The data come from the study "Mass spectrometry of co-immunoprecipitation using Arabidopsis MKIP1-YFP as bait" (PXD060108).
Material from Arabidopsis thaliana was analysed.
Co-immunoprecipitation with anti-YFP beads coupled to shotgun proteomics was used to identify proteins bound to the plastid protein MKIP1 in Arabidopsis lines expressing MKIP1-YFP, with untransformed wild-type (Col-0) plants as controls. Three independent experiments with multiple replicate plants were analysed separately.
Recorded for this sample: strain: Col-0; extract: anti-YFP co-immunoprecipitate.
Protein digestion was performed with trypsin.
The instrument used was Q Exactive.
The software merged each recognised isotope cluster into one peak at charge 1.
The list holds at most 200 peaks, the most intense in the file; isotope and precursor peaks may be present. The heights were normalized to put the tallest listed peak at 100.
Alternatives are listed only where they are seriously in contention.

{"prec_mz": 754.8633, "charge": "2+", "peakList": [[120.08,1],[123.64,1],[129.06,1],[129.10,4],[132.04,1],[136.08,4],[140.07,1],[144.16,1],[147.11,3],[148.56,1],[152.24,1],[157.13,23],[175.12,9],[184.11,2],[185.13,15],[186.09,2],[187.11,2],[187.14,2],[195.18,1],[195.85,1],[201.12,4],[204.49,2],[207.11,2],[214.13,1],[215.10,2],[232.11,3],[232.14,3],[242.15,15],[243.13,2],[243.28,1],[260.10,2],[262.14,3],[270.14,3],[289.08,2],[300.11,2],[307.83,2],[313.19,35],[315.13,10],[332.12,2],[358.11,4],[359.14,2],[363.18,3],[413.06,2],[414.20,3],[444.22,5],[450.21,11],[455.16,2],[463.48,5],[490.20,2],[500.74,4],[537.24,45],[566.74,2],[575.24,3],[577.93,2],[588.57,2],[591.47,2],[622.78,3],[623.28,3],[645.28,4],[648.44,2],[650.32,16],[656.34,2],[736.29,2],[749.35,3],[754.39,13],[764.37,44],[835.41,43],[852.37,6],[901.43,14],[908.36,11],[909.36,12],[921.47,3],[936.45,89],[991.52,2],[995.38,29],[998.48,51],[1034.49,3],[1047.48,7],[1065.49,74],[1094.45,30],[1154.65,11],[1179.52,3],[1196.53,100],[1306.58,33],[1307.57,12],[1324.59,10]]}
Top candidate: ALQMETANISSGMR
Conf.: 0.99
Precursor mass error: -0.2 ppm
Share of listed intensity explained: 65%
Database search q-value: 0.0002
Precursor neutral mass: 1507.712 Da
Annotation:
| m/z | ion |
|---|---|
| 157.13 | a2 |
| 175.12 | y1 |
| 185.13 | b2 |
| 186.09 | int. AN |
| 201.12 | int. IS |
| 232.11 | int. QM-28 |
| 242.15 | int. LQ |
| 260.10 | int. QM |
| 313.19 | b3 |
| 363.18 | y3 |
| 444.22 | b4 |
| 450.21 | y4 |
| 490.20 | int. QMET |
| 537.24 | y5 |
| 650.32 | y6 |
| 764.37 | y7 |
| 835.41 | y8 |
| 936.45 | y9 |
| 1047.48 | y10-18 |
| 1065.49 | y10 |
| 1196.53 | y11 |
| 1306.58 | y12-18 |
| 1324.59 | y12 |